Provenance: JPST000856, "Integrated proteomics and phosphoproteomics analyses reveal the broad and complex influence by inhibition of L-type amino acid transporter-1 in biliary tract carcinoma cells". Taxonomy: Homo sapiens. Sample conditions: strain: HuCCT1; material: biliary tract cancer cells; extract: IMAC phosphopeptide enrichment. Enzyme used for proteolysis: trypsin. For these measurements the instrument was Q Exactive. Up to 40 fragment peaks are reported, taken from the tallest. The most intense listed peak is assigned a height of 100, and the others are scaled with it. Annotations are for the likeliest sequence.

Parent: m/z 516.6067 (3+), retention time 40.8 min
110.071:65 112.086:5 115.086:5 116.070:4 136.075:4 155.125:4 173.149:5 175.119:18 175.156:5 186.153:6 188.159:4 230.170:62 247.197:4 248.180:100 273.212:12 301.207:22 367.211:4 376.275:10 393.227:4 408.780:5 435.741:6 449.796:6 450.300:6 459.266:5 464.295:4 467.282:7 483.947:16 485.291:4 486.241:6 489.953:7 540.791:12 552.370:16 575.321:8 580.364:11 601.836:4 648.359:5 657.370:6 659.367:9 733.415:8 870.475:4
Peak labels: 110.07 immonium H | 230.17 tag ion | 273.21 a1 | 301.21 b1 | 367.21 y4++ | 376.28 y1 | 435.74 y5++ | 483.95 prec-H3PO4+++ | 575.32 y8-H3PO4++ | 580.36 b4-H3PO4 | 733.42 y4 | 870.48 y5
Match: (tmt)-APT(ph)VHEMPK(tmt) (0.95)
PTMs: a TMT 6/10/11-plex tag on the N-terminus, phosphorylation on T3 and a TMT 6/10/11-plex tag on K9
Intensity explained: 46%
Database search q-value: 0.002
Organism: Homo sapiens
Measured neutral mass: 1546.798 Da
Order taken from the database: P2-V4, E6-P8